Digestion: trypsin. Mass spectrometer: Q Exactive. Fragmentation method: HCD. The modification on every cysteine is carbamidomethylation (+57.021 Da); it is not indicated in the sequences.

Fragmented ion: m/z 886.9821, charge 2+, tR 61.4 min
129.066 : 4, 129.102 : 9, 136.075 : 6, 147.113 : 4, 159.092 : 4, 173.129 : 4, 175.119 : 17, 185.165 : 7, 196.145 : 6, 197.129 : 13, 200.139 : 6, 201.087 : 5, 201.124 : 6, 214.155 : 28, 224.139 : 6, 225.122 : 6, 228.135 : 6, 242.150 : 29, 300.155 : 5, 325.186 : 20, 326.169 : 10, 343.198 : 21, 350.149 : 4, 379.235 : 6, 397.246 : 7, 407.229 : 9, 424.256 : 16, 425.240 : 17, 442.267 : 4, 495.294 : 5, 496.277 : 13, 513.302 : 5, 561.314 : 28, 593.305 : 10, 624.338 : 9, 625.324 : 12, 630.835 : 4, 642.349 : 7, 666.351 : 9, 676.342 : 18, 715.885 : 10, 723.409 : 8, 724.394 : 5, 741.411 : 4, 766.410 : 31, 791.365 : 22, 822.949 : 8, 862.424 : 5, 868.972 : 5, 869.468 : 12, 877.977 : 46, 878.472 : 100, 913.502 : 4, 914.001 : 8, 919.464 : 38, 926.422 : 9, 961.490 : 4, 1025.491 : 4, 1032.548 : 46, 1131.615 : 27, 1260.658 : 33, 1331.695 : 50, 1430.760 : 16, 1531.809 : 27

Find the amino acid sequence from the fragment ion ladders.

For precursor m/z 886.9821 and charge 2+: neutral mass 1771.950 Da.

y fragments, read from the C-terminus, starting with one water and one proton (19.018):
y1 175.119: +156.101 = R
y 561.314: +386.195 = an unassigned stretch
y 676.342: +115.028 = D
y 791.365: +115.023 = D
y 919.464: +128.099 = K
y 1032.548: +113.084 = L/I
y 1131.615: +99.067 = V
y 1260.658: +129.043 = E
y 1331.695: +71.037 = A
y 1430.760: +99.065 = V
y 1531.809: +101.049 = T
Interval from the last y ion to the full peptide (MH+): 241.15 = a gap consistent with L/I + Q

From the N-terminus, the b series, with one proton (1.007) as its origin:
b2 242.150: +241.143 = a gap consistent with L/I + Q
b3 343.198: +101.048 = T
b4 442.267: +99.069 = V
b5 513.302: +71.035 = A
b6 642.349: +129.047 = E
b7 741.411: +99.062 = V

Reading, N- to C-terminus: [241.143 Da]TVAEVLKDD[386.195 Da]R (unresolved stretches are given as masses). Each L may be isoleucine.

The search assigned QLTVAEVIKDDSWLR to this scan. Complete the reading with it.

- QL: calculated 241.143, observed 241.143
- SWL: calculated 386.195, observed 386.195
Total: 1771.947 Da calculated, 1771.950 Da from the precursor.

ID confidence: 99%
Marked peaks:
159.092	imm. W
173.129	internal TV-CO
175.119	y1
201.087	internal AE
201.124	internal TV
214.155	a2
224.139	b2-H2O
225.122	b2-NH3
242.150	b2
300.155	internal VAE
325.186	b3-H2O
326.169	b3-NH3
343.198	b3
424.256	b4-H2O
425.240	b4-NH3
442.267	b4
495.294	b5-H2O
496.277	b5-NH3
513.302	b5
561.314	y4
624.338	b6-H2O
625.324	b6-NH3
630.835	y10++
642.349	b6
666.351	y11++
676.342	y5
715.885	y12++
723.409	b7-H2O
724.394	b7-NH3
741.411	b7
766.410	y13++
791.365	y6
822.949	y14++
877.977	precursor-H2O++
878.472	precursor-NH3++
919.464	y7
1032.548	y8
1131.615	y9
1260.658	y10
1331.695	y11
1430.760	y12
1531.809	y13